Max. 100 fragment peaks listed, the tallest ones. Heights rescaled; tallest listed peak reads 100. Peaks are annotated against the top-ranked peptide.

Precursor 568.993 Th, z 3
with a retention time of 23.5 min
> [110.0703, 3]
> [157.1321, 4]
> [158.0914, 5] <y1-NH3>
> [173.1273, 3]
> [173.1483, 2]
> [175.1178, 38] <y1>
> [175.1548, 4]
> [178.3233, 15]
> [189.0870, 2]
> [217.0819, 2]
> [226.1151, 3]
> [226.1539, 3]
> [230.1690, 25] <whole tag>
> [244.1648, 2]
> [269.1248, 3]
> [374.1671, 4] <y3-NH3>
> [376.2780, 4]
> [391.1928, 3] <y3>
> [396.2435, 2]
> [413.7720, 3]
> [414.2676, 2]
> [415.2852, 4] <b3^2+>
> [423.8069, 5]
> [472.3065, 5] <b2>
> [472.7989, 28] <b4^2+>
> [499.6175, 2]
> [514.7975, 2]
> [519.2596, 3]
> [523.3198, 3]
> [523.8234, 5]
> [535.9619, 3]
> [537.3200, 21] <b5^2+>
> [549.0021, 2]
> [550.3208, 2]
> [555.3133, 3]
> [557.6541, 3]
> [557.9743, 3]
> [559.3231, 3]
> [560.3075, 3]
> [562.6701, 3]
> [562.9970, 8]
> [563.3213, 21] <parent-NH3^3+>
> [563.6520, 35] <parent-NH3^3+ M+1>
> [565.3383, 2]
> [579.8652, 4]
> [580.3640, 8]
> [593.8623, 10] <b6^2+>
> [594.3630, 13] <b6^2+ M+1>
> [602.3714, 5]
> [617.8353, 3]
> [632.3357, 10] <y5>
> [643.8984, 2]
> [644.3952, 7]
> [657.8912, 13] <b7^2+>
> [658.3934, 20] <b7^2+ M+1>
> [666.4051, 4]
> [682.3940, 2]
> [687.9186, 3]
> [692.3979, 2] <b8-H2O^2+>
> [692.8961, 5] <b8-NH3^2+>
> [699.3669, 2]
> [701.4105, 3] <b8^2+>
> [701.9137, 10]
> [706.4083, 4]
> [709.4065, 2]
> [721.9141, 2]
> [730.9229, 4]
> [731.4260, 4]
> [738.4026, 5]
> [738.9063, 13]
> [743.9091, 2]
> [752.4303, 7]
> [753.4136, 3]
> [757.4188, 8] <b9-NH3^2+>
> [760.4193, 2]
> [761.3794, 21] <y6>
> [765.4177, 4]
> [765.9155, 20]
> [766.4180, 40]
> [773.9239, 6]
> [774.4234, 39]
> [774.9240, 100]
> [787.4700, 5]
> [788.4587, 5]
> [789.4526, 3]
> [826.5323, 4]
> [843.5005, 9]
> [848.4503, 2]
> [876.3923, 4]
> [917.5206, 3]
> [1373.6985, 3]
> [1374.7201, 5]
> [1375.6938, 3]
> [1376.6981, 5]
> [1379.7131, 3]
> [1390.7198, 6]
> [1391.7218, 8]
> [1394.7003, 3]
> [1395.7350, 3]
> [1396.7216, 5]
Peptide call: NK[TMT6plex]K[TMT6plex]DELQSER, probability 99%
Molecular formula: C66[13C]8H127N19[15N]2O24; Explained intensity: 37%; Bonds covered: 8 of 9; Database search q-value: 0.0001; Species: Homo sapiens; Order taken from the database: N1-K2

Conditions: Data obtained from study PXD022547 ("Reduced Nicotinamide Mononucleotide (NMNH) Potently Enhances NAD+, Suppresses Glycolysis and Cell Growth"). The sample derives from Homo sapiens. The sample: material: cultured cells. Cleaved with trypsin. Data were collected with HCD fragmentation on Orbitrap Fusion Lumos.